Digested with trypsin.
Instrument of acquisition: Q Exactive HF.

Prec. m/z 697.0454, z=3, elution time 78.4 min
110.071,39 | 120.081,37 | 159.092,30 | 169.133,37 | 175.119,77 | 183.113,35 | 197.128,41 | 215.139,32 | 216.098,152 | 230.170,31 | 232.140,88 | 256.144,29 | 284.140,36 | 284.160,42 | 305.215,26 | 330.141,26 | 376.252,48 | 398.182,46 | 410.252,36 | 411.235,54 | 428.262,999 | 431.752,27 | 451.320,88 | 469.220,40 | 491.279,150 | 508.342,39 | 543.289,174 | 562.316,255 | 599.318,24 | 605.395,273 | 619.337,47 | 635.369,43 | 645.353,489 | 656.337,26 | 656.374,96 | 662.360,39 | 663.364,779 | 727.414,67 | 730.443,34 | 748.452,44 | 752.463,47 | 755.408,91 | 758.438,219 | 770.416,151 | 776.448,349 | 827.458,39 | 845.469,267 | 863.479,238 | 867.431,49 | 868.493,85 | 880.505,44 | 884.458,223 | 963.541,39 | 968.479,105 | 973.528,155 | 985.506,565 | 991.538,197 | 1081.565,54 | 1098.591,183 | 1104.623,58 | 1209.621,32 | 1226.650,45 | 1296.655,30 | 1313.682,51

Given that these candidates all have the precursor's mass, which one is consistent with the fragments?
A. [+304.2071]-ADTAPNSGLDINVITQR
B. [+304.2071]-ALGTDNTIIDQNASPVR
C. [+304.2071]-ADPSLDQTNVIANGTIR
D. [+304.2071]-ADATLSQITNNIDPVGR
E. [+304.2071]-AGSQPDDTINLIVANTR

D, namely [+304.2071]-ADATLSQITNNIDPVGR.

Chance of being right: 0.99
Annotated peaks: 169.133 = internal-PV-CO | 175.119 = y1 | 197.128 = internal-PV | 215.139 = internal-TL | 216.098 = internal-SQ | 232.140 = y2 | 305.215 = whole tag | 330.141 = internal-TNN | 376.252 = b1 | 410.252 = y4-H2O | 411.235 = y4-NH3 | 428.262 = y4 | 491.279 = b2 | 543.289 = y5 | 562.316 = b3 | 635.369 = a4 | 645.353 = b4-H2O | 656.374 = y6 | 663.364 = b4 | 748.452 = a5 | 755.408 = y14-H2O²⁺ | 758.438 = b5-H2O | 770.416 = y7 | 776.448 = b5 | 845.469 = b6-H2O | 863.479 = b6 | 867.431 = y8-NH3 | 884.458 = y8 | 963.541 = a7 | 968.479 = y9-NH3 | 973.528 = b7-H2O | 985.506 = y9 | 991.538 = b7 | 1081.565 = y10-NH3 | 1098.591 = y10 | 1104.623 = b8 | 1209.621 = y11-NH3 | 1226.650 = y11 | 1296.655 = y12-NH3 | 1313.682 = y12